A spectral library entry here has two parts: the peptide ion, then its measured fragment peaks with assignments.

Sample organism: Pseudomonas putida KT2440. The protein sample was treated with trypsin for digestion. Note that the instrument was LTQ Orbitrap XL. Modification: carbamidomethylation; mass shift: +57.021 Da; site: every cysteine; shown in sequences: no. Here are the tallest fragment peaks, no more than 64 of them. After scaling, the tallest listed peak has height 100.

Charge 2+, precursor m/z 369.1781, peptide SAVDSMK
<pre>
pk 60.045 29 [a1]
pk 70.066 37
pk 72.081 100 [immonium V]
pk 74.061 11
pk 84.045 2
pk 84.081 35 [immonium K-17]
pk 86.097 65
pk 102.055 3
pk 110.071 29
pk 129.102 32 [y1-18]
pk 131.081 99 [a2]
pk 147.113 17 [y1]
pk 159.076 37 [b2]
pk 173.127 7
pk 175.118 18
pk 189.087 6
pk 262.151 6
pk 363.198 15
pk 365.184 13 [y3]
pk 480.209 19 [y4]
pk 519.268 10
pk 579.279 44 [y5]
pk 637.322 6
pk 650.318 2 [y6]
</pre>
Assignment confidence: secure, 99%

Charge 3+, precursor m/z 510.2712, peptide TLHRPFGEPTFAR
<pre>
pk 110.071 18 [immonium H]
pk 120.081 21 [immonium F]
pk 129.102 20
pk 169.133 51
pk 175.119 14 [y1]
pk 187.144 97 [a2]
pk 200.103 9
pk 217.137 32
pk 244.165 26
pk 294.167 7 [int. HR]
pk 296.166 17 [y5^2+]
pk 362.680 7
pk 400.266 60
pk 438.892 22 [y11^3+]
pk 494.268 8 [y4]
pk 589.311 15 [y10^2+]
pk 591.324 38 [y5]
pk 657.836 100 [y11^2+]
pk 975.483 22
pk 1021.513 12 [y9]
</pre>
Assignment confidence: secure, 99%